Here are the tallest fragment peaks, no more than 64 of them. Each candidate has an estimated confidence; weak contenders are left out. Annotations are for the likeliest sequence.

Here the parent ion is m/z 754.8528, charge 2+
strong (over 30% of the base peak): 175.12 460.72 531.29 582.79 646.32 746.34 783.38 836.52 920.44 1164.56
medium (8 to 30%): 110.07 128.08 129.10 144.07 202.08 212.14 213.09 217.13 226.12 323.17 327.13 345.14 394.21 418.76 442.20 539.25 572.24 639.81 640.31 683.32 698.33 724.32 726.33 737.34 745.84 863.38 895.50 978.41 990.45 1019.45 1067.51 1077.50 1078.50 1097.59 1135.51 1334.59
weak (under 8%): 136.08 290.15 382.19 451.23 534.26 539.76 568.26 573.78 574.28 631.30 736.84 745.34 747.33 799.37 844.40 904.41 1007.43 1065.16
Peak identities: y1 at 175.12; y2 at 290.15; y4 at 531.29; y5 at 646.32; y6 at 783.38; y7 at 920.44; y7^2 at 460.72; y8 at 1067.51; y8^2 at 534.26; y9 at 1164.56; y9^2 at 582.79; y10^2 at 639.81; y11^2 at 683.32; b1 at 144.07; b3 at 345.14; b4 at 442.20; b6 at 726.33; b7 at 863.38; b8 at 978.41; b11 at 1334.59; y9-H2O^2 at 573.78; y10-NH3^2 at 631.30; b2-H2O at 213.09; b3-H2O at 327.13; b5-NH3 at 572.24; precursor-H2O^2 at 745.84; precursor-NH3^2 at 746.34; internal SN at 202.08; internal PFH at 382.19; immonium H at 110.07; y9-H2O^2+i at 574.28; y10^2+i at 640.31
Suggested sequence: (+42.01)-TSNPFHHDQLDR, 99%
Modified residues: acetylation on the N-terminus
Molecular formula: C64H93N21O22
Error: +7.0 ppm
Explained intensity: 71%
Cleavages seen: 10 of 11
Protein's organism: Homo sapiens
Order not fixed by the main ion series: Q9-L10

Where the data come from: The specimen is from Homo sapiens. Digestion protease: trypsin. The spectra were recorded with HCD fragmentation.